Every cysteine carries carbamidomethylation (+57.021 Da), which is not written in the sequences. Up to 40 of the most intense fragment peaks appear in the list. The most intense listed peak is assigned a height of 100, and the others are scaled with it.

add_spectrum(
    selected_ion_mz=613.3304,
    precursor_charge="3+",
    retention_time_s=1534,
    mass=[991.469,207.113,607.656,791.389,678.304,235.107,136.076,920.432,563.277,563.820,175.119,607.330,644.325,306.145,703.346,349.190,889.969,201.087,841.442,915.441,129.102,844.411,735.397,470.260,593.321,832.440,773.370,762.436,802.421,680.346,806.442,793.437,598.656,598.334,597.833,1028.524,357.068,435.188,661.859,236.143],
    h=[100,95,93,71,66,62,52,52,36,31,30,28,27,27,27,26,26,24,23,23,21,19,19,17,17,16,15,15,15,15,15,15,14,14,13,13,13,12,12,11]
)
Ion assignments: 175.119 [y1]; 644.325 [y6]; 773.370 [y7]; 844.411 [y8]; 915.441 [y9]; 1028.524 [y10]; 841.442 [y16++]; 236.143 [b4++]; 349.190 [b6++]; 597.833 [b11++]; 661.859 [b13++]; 735.397 [b14++]; 832.440 [b16++]; 680.346 [b6-NH3]; 793.437 [b7-NH3]; 607.330 [prec-H2O+++]; 607.656 [prec-NH3+++]; 598.334 [b11++ 13C]
Hits:
#1 RTGRPEIIAAEGAFHGR	confident
Mods: none
Molecular formula: C79H128N28O23
Monoisotopic mass: 1836.9707 Da
Backbone bonds with an ion: 11 of 16
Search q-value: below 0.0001
From protein: Acetylornithine aminotransferase (argD, Q0RFA9)
Location: 128-144
Stretches of unproven order: T2-R4, P5-E6, G12-A13, H15-G16

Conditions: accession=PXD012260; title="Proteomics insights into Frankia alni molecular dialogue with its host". The sample analysed here came from Frankia alni ACN14a. Digestion enzyme: trypsin. Spectrometer: Q Exactive.